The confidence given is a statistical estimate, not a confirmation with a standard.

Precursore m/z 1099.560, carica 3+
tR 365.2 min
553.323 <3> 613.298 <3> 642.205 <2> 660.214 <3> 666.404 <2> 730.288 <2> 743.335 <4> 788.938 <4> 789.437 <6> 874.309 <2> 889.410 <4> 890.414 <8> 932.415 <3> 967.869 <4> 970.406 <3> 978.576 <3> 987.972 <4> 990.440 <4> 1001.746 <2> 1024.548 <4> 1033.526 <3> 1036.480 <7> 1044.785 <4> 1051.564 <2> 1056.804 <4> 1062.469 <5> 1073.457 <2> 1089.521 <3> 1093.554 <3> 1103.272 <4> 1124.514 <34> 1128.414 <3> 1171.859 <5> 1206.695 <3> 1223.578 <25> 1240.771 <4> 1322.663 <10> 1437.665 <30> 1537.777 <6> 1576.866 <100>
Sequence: ETESITAEM(ox)AVAQETIPIC(cam)EVAQLLHQLR (about even)
Interpreted peaks: y(13)+ 1576.866 | y(13)++ iso1 789.437 | y(17)++ 1024.548 | y(13)++ 788.938 | y(4)+ 553.323 | y(10)+ 1206.695 | y(8)+ 978.576 | precursor-H2O+++ 1093.554 | y(18)-NH3++ 1051.564 | y(5)+ 666.404

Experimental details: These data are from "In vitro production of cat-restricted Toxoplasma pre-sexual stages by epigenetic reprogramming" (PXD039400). The study's record names Homo sapiens and Toxoplasma gondii RH. Sample conditions: strain: RH AP2XII-1 mAID / AP2XI-2 mAID; material: infected human foreskin fibroblast cells; genotype: AP2XII-1 and AP2XI-2 conditional double knockdown (auxin-inducible degron); treatment: indole-3-acetic acid (AP2 depletion); time: 48 h; medium: DMEM with 10% fetal bovine serum. Proteins were subjected to digestion with trypsin. Source instrument: Q Exactive HF.